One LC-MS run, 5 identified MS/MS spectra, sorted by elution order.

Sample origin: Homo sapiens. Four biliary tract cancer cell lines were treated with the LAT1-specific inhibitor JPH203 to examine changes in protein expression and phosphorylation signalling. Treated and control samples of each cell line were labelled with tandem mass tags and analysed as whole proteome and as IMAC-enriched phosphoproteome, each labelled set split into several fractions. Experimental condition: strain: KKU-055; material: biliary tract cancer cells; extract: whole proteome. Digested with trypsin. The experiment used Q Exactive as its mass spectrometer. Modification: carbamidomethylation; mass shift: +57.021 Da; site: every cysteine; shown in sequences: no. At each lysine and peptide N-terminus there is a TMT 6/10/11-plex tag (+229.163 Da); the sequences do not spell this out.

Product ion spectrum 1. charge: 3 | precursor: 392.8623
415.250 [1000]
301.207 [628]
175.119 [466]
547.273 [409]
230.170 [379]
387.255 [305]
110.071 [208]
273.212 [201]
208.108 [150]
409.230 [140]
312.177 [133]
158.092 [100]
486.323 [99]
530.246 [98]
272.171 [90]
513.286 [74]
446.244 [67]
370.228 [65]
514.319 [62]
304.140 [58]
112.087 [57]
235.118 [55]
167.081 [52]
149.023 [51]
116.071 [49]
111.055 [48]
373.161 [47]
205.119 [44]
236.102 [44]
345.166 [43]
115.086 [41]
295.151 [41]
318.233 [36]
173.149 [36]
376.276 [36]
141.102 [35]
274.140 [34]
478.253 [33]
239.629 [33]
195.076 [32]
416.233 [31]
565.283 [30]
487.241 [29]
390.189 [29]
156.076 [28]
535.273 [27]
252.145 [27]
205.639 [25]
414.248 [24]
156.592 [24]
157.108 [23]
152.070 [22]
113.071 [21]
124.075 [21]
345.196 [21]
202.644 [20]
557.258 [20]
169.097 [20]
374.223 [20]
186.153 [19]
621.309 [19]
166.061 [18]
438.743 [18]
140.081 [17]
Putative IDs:
#1 ANVSS[+79.9663]PHR | 95%
Modifications: phosphorylation on S5 | Bonds covered: 6 of 7 | Species: Homo sapiens
Annotation:
415.250 [1000] [b2]
301.207 [628] [b1]
175.119 [466] [y1]
547.273 [409] [unassigned]
230.170 [379] [whole tag]
387.255 [305] [a2]
110.071 [208] [Imm-H]
273.212 [201] [a1]
208.108 [150] [unassigned]
409.230 [140] [y3]
312.177 [133] [y2]
158.092 [100] [y1-17]
486.323 [99] [a3]
530.246 [98] [unassigned]
272.171 [90] [unassigned]
513.286 [74] [unassigned]
446.244 [67] [unassigned]
370.228 [65] [unassigned]
514.319 [62] [b3]
304.140 [58] [unassigned]
112.087 [57] [Imm-R-17]
235.118 [55] [internal PH]
167.081 [52] [unassigned]
149.023 [51] [unassigned]
116.071 [49] [unassigned]
111.055 [48] [unassigned]
373.161 [47] [unassigned]
205.119 [44] [y3(2+)]
236.102 [44] [unassigned]
345.166 [43] [unassigned]
115.086 [41] [unassigned]
295.151 [41] [y2-17]
318.233 [36] [unassigned]
173.149 [36] [unassigned]
376.276 [36] [unassigned]
141.102 [35] [unassigned]
274.140 [34] [unassigned]
478.253 [33] [y4-98]
239.629 [33] [y4-98(2+)]
195.076 [32] [unassigned]
416.233 [31] [unassigned]
565.283 [30] [y5-98]
487.241 [29] [unassigned]
390.189 [29] [unassigned]
156.076 [28] [unassigned]
535.273 [27] [unassigned]
252.145 [27] [unassigned]
205.639 [25] [unassigned]
414.248 [24] [unassigned]
156.592 [24] [y2(2+)]
157.108 [23] [y1-18]
152.070 [22] [unassigned]
113.071 [21] [unassigned]
124.075 [21] [unassigned]
345.196 [21] [unassigned]
202.644 [20] [unassigned]
557.258 [20] [unassigned]
169.097 [20] [unassigned]
374.223 [20] [unassigned]
186.153 [19] [unassigned]
621.309 [19] [unassigned]
166.061 [18] [unassigned]
438.743 [18] [unassigned]
140.081 [17] [unassigned]

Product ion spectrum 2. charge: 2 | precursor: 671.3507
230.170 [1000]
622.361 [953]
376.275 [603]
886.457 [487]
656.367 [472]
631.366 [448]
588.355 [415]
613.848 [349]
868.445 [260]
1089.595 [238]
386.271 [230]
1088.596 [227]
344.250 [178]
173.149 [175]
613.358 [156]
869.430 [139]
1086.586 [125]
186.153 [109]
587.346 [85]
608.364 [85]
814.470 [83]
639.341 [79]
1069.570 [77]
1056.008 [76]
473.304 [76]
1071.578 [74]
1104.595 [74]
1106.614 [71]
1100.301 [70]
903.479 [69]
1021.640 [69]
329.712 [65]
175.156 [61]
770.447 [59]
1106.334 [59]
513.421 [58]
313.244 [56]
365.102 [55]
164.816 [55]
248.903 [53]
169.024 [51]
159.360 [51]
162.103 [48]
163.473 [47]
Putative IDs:
#1 RSNS[+79.9663]PDK | 95%
Modifications: phosphorylation on S4 | Bonds covered: 5 of 6 | Species: Homo sapiens
Annotation:
230.170 [1000] [whole tag]
622.361 [953] [precursor-98(2+)]
376.275 [603] [y1]
886.457 [487] [unassigned]
656.367 [472] [b4-98]
631.366 [448] [unassigned]
588.355 [415] [y3]
613.848 [349] [unassigned]
868.445 [260] [b6-98]
1089.595 [238] [unassigned]
386.271 [230] [b1]
1088.596 [227] [unassigned]
344.250 [178] [unassigned]
173.149 [175] [unassigned]
613.358 [156] [unassigned]
869.430 [139] [unassigned]
1086.586 [125] [unassigned]
186.153 [109] [unassigned]
587.346 [85] [b3]
608.364 [85] [unassigned]
814.470 [83] [unassigned]
639.341 [79] [unassigned]
1069.570 [77] [unassigned]
1056.008 [76] [unassigned]
473.304 [76] [b2]
1071.578 [74] [unassigned]
1104.595 [74] [unassigned]
1106.614 [71] [unassigned]
1100.301 [70] [unassigned]
903.479 [69] [unassigned]
1021.640 [69] [unassigned]
329.712 [65] [unassigned]
175.156 [61] [unassigned]
770.447 [59] [unassigned]
1106.334 [59] [unassigned]
513.421 [58] [unassigned]
313.244 [56] [unassigned]
365.102 [55] [unassigned]
164.816 [55] [unassigned]
248.903 [53] [unassigned]
169.024 [51] [unassigned]
159.360 [51] [unassigned]
162.103 [48] [unassigned]
163.473 [47] [unassigned]

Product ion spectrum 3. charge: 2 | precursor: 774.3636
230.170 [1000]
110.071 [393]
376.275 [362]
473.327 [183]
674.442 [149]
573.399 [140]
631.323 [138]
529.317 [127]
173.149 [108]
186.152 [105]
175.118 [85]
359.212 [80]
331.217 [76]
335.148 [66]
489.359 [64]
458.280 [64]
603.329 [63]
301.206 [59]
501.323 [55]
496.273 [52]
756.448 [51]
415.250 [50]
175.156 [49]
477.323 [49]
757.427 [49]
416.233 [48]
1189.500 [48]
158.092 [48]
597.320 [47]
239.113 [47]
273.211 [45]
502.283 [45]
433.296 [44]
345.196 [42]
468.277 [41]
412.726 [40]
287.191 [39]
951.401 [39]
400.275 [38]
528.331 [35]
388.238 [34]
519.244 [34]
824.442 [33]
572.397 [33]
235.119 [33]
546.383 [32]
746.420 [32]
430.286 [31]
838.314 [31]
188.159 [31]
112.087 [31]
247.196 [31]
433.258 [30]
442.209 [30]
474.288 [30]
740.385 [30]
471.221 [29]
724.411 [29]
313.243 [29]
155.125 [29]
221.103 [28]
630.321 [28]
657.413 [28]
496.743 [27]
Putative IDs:
#1 EHTINMEECR | 99%
Modifications: only the fixed ones | Bonds covered: 7 of 9 | Species: Homo sapiens
Annotation:
230.170 [1000] [whole tag]
110.071 [393] [Imm-H]
376.275 [362] [unassigned]
473.327 [183] [unassigned]
674.442 [149] [unassigned]
573.399 [140] [unassigned]
631.323 [138] [unassigned]
529.317 [127] [unassigned]
173.149 [108] [unassigned]
186.152 [105] [unassigned]
175.118 [85] [y1]
359.212 [80] [b1]
331.217 [76] [a1]
335.148 [66] [y2]
489.359 [64] [unassigned]
458.280 [64] [unassigned]
603.329 [63] [unassigned]
301.206 [59] [unassigned]
501.323 [55] [unassigned]
496.273 [52] [b2]
756.448 [51] [unassigned]
415.250 [50] [unassigned]
175.156 [49] [unassigned]
477.323 [49] [unassigned]
757.427 [49] [unassigned]
416.233 [48] [unassigned]
1189.500 [48] [y9]
158.092 [48] [y1-17]
597.320 [47] [b3]
239.113 [47] [unassigned]
273.211 [45] [unassigned]
502.283 [45] [unassigned]
433.296 [44] [unassigned]
345.196 [42] [unassigned]
468.277 [41] [a2]
412.726 [40] [b5(2+)]
287.191 [39] [unassigned]
951.401 [39] [y7]
400.275 [38] [unassigned]
528.331 [35] [unassigned]
388.238 [34] [unassigned]
519.244 [34] [unassigned]
824.442 [33] [b5]
572.397 [33] [unassigned]
235.119 [33] [unassigned]
546.383 [32] [unassigned]
746.420 [32] [unassigned]
430.286 [31] [unassigned]
838.314 [31] [y6]
188.159 [31] [unassigned]
112.087 [31] [Imm-R-17]
247.196 [31] [unassigned]
433.258 [30] [unassigned]
442.209 [30] [unassigned]
474.288 [30] [unassigned]
740.385 [30] [unassigned]
471.221 [29] [unassigned]
724.411 [29] [unassigned]
313.243 [29] [unassigned]
155.125 [29] [unassigned]
221.103 [28] [unassigned]
630.321 [28] [unassigned]
657.413 [28] [unassigned]
496.743 [27] [unassigned]

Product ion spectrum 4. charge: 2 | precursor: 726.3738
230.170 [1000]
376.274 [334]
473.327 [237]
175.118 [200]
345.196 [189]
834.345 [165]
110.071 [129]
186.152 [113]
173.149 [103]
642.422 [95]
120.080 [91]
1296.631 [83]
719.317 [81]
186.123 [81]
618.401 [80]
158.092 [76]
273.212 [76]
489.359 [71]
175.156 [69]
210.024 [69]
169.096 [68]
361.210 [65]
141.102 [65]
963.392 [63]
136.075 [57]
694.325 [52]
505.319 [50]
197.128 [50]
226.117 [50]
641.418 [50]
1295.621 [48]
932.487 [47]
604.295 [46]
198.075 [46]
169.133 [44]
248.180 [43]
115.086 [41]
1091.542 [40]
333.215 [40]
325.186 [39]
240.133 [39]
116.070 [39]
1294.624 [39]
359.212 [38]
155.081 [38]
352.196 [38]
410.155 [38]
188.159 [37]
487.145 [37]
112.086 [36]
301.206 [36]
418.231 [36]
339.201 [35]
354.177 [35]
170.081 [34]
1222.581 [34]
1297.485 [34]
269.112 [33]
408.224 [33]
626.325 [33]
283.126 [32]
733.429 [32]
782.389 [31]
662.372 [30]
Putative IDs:
#1 MGGEDDELK | 99%
Modifications: only the fixed ones | Bonds covered: 7 of 8 | Species: Homo sapiens
Annotation:
230.170 [1000] [whole tag]
376.274 [334] [y1]
473.327 [237] [unassigned]
175.118 [200] [unassigned]
345.196 [189] [unassigned]
834.345 [165] [b6]
110.071 [129] [unassigned]
186.152 [113] [unassigned]
173.149 [103] [unassigned]
642.422 [95] [unassigned]
120.080 [91] [unassigned]
1296.631 [83] [unassigned]
719.317 [81] [b5]
186.123 [81] [unassigned]
618.401 [80] [y3]
158.092 [76] [unassigned]
273.212 [76] [unassigned]
489.359 [71] [y2]
175.156 [69] [unassigned]
210.024 [69] [unassigned]
169.096 [68] [unassigned]
361.210 [65] [b1]
141.102 [65] [unassigned]
963.392 [63] [b7]
136.075 [57] [unassigned]
694.325 [52] [unassigned]
505.319 [50] [unassigned]
197.128 [50] [unassigned]
226.117 [50] [unassigned]
641.418 [50] [unassigned]
1295.621 [48] [unassigned]
932.487 [47] [unassigned]
604.295 [46] [b4]
198.075 [46] [unassigned]
169.133 [44] [unassigned]
248.180 [43] [unassigned]
115.086 [41] [unassigned]
1091.542 [40] [y8]
333.215 [40] [a1]
325.186 [39] [unassigned]
240.133 [39] [unassigned]
116.070 [39] [unassigned]
1294.624 [39] [unassigned]
359.212 [38] [unassigned]
155.081 [38] [unassigned]
352.196 [38] [unassigned]
410.155 [38] [unassigned]
188.159 [37] [unassigned]
487.145 [37] [unassigned]
112.086 [36] [unassigned]
301.206 [36] [unassigned]
418.231 [36] [b2]
339.201 [35] [unassigned]
354.177 [35] [unassigned]
170.081 [34] [unassigned]
1222.581 [34] [unassigned]
1297.485 [34] [unassigned]
269.112 [33] [unassigned]
408.224 [33] [unassigned]
626.325 [33] [unassigned]
283.126 [32] [unassigned]
733.429 [32] [y4]
782.389 [31] [unassigned]
662.372 [30] [unassigned]

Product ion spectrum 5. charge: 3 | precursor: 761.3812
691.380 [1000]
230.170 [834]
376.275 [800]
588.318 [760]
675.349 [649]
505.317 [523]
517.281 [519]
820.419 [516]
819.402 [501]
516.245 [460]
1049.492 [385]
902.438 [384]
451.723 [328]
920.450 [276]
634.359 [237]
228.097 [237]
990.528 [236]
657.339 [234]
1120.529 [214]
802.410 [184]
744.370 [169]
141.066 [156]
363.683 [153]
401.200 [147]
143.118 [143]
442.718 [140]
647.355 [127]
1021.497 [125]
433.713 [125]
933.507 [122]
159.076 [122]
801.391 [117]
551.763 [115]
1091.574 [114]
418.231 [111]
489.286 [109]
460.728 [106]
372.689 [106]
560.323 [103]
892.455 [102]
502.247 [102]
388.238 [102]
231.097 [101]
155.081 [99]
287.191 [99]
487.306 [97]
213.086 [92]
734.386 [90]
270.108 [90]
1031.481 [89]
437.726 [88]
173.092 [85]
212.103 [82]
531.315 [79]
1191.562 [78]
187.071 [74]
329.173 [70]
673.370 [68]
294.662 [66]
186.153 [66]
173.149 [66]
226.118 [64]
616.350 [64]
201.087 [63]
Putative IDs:
#1 GTEASSGTEAATGLEGEEK | 99%
Modifications: only the fixed ones | Bonds covered: 17 of 18 | Species: Homo sapiens
Annotation:
691.380 [1000] [y4]
230.170 [834] [whole tag]
376.275 [800] [y1]
588.318 [760] [b4]
675.349 [649] [b5]
505.317 [523] [y2]
517.281 [519] [b3]
820.419 [516] [y5]
819.402 [501] [b7]
516.245 [460] [unassigned]
1049.492 [385] [b9]
902.438 [384] [b8-18]
451.723 [328] [unassigned]
920.450 [276] [b8]
634.359 [237] [y3]
228.097 [237] [unassigned]
990.528 [236] [y7]
657.339 [234] [b5-18]
1120.529 [214] [b10]
802.410 [184] [y5-18]
744.370 [169] [b6-18]
141.066 [156] [internal AS-18]
363.683 [153] [unassigned]
401.200 [147] [internal TGLE]
143.118 [143] [unassigned]
442.718 [140] [unassigned]
647.355 [127] [a5]
1021.497 [125] [a9]
433.713 [125] [unassigned]
933.507 [122] [y6]
159.076 [122] [internal AS]
801.391 [117] [b7-18]
551.763 [115] [unassigned]
1091.574 [114] [y8]
418.231 [111] [unassigned]
489.286 [109] [a3]
460.728 [106] [unassigned]
372.689 [106] [unassigned]
560.323 [103] [a4]
892.455 [102] [a8]
502.247 [102] [unassigned]
388.238 [102] [b2]
231.097 [101] [internal TE]
155.081 [99] [internal AT-18]
287.191 [99] [b1]
487.306 [97] [y2-18]
213.086 [92] [internal TE-18]
734.386 [90] [unassigned]
270.108 [90] [unassigned]
1031.481 [89] [b9-18]
437.726 [88] [unassigned]
173.092 [85] [internal AT]
212.103 [82] [unassigned]
531.315 [79] [unassigned]
1191.562 [78] [b11]
187.071 [74] [internal EG]
329.173 [70] [unassigned]
673.370 [68] [y4-18]
294.662 [66] [unassigned]
186.153 [66] [unassigned]
173.149 [66] [unassigned]
226.118 [64] [unassigned]
616.350 [64] [y3-18]
201.087 [63] [internal EA]